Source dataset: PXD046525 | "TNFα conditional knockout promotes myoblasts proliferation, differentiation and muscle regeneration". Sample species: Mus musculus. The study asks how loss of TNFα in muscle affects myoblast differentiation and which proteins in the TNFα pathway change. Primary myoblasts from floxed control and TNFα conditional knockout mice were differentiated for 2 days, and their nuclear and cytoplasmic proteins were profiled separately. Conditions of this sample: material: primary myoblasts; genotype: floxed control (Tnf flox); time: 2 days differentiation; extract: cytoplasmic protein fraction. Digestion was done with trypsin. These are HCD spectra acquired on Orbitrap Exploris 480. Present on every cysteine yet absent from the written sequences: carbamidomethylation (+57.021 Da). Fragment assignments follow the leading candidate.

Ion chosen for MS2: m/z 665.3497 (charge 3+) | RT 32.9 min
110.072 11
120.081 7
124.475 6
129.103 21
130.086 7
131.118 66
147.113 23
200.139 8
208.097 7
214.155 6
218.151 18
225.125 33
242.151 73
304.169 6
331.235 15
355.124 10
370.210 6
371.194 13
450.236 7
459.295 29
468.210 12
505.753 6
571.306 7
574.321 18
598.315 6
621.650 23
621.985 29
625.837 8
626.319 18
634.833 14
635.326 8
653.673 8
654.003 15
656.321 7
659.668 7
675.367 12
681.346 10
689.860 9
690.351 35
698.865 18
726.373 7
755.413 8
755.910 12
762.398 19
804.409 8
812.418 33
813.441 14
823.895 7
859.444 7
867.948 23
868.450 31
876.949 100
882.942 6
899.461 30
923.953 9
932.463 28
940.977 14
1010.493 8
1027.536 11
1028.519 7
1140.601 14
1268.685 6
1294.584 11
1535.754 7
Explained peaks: 110.07 imm H, 129.10 y1-H2O, 130.09 y1-NH3, 147.11 y1, 200.14 y2-H2O, 214.16 a2, 218.15 y2, 225.13 b2-NH3, 242.15 b2, 331.24 y3, 370.21 LQQ internal, 371.19 b3, 450.24 y8^2, 459.30 y4, 468.21 b4-NH3, 505.75 y9-NH3^2, 574.32 y5, 598.32 b5, 625.84 y11-H2O^2, 626.32 y11-NH3^2, 634.83 y11^2, 659.67 precursor-NH3^3, 675.37 y6, 689.86 y12-H2O^2, 690.35 y12-NH3^2, 698.87 y12^2, 726.37 b6, 755.41 y13^2, 755.91 y13^2 iso1, 762.40 y7, 812.42 y14^2, 823.90 b14-NH3^2, 867.95 y15-H2O^2, 868.45 y15-NH3^2, 876.95 y15^2, 899.46 y8, 932.46 y16-NH3^2, 940.98 y16^2, 1010.49 y9-NH3, 1140.60 y10, 1535.75 b13
Putative peptide: LQENLQQLQHSTN(+0.98)QLAK (98%)
PTMs: deamidation on N13 | Elemental formula: C84H140N26O30 | Explained intensity: 73% | Bonds covered: 15 of 16 | Organism: Mus musculus | Neutral mass: 1993.027 Da | Residues whose order the peaks leave open: L8-Q9